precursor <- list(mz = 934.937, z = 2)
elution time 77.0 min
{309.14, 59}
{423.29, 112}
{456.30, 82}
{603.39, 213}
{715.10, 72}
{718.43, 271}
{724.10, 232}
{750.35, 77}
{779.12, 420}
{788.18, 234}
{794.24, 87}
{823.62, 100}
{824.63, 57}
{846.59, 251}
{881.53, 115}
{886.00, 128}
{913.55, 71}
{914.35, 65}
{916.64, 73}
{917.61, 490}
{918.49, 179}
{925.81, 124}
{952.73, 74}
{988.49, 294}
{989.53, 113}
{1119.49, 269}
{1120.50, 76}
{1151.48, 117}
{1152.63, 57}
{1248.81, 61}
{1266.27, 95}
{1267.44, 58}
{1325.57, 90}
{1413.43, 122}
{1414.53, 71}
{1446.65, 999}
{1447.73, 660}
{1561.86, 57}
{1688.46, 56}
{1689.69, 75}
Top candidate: FFQPTEMAAQDFFQR[Label:13C(6)]
Match probability: 0.99
Alternative assignments: -
Modified residues: a heavy SILAC label on R15; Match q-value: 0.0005; Organism: Mus musculus; Observed mass: 1867.859 Da
Fragment ions:
309.14 → y2 +QR[Label:13C(6)]
456.30 → y3 +F
603.39 → y4 +F
718.43 → y5 +D
846.59 → y6 +Q
917.61 → y7 +A
988.49 → y8 +A
1119.49 → y9 +M
1446.65 → y12 +PTE
724.10 → y12(2+)
788.18 → y13(2+) +Q
423.29 → b3 +FFQ
750.35 → b6 +PTE
881.53 → b7 +M
1151.48 → b10 +AAQ
1266.27 → b11 +D
1413.43 → b12 +F
715.10 → y12-H2O(2+)
779.12 → y13-H2O(2+)
925.81 → p-H2O(2+)
918.49 → y7 iso1
989.53 → y8 iso1
1120.50 → y9 iso1
1152.63 → b10 iso1
1267.44 → b11 iso1
1414.53 → b12 iso1
1447.73 → y12 iso1

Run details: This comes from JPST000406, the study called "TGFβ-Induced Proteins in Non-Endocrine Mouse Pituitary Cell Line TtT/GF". Sample origin: Mus musculus. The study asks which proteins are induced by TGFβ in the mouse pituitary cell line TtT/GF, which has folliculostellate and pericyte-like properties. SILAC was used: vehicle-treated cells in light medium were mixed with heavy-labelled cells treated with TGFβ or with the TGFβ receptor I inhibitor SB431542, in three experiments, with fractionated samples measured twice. Experimental condition: strain: TtT/GF; material: cultured cells; silac mix: vehicle (light) and TGFβ (heavy); fraction: fraction 3. The proteins had been digested by trypsin. MS used: LTQ Orbitrap. Low-resolution MS/MS; allow 0.5 m/z on fragment masses.